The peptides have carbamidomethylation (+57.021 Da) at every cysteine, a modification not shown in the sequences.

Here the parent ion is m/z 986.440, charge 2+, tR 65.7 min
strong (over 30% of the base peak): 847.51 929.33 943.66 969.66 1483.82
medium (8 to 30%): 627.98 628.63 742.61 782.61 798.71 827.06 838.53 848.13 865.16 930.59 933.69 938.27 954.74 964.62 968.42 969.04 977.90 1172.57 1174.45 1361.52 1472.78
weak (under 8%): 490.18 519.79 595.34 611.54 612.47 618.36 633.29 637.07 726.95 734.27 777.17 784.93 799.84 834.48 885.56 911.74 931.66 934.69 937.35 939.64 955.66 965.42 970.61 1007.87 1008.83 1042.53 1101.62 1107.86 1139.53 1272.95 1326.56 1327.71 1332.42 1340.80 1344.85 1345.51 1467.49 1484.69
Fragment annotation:
- 929.33: y8
- 1472.78: y13-NH3
- 798.71: y7
- 628.63: y5
- 1361.52: y12
- 827.06: y14^2
- 1174.45: b10
- 799.84: y7+i
- 1326.56: b12-H2O
Best match: FGDYQCNSAMGISQM(+15.99)LK(+6.02)
Confidence in the match: possible, 55%
Next best: something unlisted - possible, 45%
Measured neutral mass: 1970.865 Da

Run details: In terms of species, the sample is from Mus musculus. Enzyme: trypsin. The experiment used LTQ Orbitrap as its mass spectrometer. Fragment masses are of low resolution, good to about 0.5 m/z.